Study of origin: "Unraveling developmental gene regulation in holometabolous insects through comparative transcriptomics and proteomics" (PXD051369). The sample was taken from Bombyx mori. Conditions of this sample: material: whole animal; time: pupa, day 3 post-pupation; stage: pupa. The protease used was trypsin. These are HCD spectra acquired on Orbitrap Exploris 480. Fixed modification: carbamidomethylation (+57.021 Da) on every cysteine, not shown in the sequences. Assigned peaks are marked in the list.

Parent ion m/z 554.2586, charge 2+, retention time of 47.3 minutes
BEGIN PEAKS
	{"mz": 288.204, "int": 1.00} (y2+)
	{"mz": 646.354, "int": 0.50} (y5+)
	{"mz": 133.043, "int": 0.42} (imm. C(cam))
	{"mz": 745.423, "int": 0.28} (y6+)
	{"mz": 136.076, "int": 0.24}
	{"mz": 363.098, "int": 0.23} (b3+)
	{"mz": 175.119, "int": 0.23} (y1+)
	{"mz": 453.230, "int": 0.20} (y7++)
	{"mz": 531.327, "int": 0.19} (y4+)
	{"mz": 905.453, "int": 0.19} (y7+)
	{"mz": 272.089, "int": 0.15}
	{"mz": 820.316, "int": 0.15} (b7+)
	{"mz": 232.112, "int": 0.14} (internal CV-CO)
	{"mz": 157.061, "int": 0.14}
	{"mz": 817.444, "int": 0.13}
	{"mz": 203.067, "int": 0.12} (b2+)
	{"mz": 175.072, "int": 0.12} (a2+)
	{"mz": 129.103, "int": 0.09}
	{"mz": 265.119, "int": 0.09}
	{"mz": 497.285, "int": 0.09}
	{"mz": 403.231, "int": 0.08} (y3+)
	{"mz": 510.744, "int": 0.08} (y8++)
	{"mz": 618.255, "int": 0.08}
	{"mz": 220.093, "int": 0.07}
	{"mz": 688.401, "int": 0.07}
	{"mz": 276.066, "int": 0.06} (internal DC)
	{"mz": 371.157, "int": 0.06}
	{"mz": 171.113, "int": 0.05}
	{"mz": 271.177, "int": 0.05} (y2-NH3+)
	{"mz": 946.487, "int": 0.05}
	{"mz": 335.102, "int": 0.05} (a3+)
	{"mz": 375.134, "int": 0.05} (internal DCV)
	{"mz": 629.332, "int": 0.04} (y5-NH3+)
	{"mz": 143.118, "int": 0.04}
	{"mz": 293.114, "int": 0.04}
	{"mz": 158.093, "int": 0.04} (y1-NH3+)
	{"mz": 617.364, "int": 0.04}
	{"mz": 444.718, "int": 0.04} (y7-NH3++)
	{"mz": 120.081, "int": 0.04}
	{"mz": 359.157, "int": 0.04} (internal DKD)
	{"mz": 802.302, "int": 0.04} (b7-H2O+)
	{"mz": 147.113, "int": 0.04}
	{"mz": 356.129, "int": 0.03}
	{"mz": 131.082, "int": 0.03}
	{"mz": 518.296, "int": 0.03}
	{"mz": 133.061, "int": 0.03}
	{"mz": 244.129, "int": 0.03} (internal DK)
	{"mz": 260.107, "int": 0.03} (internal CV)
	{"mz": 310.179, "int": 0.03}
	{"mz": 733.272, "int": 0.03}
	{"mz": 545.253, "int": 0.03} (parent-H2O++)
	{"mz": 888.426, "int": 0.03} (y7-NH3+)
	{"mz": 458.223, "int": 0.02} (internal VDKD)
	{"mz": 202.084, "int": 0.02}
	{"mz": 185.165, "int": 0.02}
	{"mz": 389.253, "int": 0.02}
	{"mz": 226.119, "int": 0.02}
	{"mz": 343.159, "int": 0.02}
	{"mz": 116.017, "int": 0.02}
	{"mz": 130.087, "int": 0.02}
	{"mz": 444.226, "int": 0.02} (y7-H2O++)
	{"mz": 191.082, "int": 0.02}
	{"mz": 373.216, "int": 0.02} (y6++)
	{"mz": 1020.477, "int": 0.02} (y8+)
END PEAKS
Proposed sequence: SDCVDKDLR - secure, 99%
Modified residues: only the fixed ones
Chemical formula: C43H74N14O18S
Mass error: +0.0 ppm
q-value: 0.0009
Observed mass: 1106.503 Da
Order not fixed by the main ion series: none